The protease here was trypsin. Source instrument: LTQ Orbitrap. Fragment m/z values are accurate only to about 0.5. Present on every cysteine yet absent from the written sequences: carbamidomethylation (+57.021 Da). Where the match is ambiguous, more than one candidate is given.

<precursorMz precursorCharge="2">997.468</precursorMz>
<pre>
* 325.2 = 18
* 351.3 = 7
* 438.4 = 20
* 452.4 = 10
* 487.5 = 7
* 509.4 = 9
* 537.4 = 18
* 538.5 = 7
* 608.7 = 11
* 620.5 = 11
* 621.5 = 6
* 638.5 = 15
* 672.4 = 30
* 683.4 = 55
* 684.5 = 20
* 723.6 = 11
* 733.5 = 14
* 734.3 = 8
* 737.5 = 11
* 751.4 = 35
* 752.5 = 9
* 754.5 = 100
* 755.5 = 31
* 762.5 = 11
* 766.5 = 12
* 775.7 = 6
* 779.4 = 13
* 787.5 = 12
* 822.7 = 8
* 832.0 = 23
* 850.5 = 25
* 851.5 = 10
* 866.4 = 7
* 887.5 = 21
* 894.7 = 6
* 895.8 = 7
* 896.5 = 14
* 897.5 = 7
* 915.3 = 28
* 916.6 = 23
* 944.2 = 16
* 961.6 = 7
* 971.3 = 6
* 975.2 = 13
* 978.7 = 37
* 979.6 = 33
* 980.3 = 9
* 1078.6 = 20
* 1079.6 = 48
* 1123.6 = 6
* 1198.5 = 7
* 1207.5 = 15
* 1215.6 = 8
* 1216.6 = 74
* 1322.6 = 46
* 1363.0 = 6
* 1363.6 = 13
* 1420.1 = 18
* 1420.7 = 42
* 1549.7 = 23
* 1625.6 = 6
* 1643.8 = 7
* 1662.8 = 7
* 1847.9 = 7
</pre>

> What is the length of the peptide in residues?
17 residues long.

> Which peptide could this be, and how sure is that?
MAEIEGFHYEDTLTGFK(+6)
Assignment confidence: confident

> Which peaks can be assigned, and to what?
y6+ 672.4, y13-H2O++ 766.5, y13++ 775.7, y7+ 787.5, y14++ 832.0, a8+ or y15-H2O++ 887.5, y15++ 896.5, b8+ 915.3, y8+ 916.6, b9+ 1078.6, y9+ 1079.6, y10-H2O+ 1198.5, b10+ 1207.5, y10+ 1216.6, b11+ 1322.6, y11+ 1363.6, y12+ 1420.7, y13+ 1549.7, y14+ 1662.8

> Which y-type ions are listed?
y6, y7, y8, y9, y10, y11, y12, y13, y14 and y15.

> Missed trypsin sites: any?
No, none.

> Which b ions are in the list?
b8, b9, b10 and b11.

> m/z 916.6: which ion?
m/z 916.6: y8+, the last 8 residues (EDTLTGFK), charge 1+.